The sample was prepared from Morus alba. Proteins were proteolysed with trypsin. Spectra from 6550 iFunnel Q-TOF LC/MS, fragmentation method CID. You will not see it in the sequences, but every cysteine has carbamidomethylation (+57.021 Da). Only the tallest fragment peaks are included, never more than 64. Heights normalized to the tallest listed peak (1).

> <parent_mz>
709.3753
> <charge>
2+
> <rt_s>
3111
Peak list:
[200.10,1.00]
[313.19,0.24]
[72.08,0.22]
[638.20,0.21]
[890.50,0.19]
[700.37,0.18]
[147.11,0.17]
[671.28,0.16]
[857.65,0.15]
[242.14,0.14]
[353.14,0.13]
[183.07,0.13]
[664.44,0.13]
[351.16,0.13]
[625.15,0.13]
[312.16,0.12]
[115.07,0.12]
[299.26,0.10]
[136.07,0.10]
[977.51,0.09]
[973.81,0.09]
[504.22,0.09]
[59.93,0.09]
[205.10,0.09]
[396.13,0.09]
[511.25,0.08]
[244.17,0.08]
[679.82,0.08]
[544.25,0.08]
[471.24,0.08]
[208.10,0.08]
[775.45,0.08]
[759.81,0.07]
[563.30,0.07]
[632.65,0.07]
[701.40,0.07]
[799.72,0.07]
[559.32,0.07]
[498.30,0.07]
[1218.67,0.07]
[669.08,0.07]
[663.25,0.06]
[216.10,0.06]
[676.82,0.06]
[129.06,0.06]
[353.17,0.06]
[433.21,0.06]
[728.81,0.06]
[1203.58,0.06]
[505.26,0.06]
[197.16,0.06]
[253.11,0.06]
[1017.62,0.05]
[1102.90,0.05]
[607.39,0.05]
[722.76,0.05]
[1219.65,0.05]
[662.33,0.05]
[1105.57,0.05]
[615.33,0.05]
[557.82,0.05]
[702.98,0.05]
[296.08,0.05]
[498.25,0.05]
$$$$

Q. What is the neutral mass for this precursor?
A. Neutral mass = 2 × (m/z − 1.00728) = 1416.736 Da.

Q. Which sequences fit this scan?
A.
- AQLQSDVLSLSEK (90%)

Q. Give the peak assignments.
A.
147.11  y1
563.30  y5
775.45  y7
977.51  y9
1105.57  y10
1218.67  y11
200.10  b2
313.19  b3
511.25  b5-NH3
700.37  p-H2O++
72.08  immonium V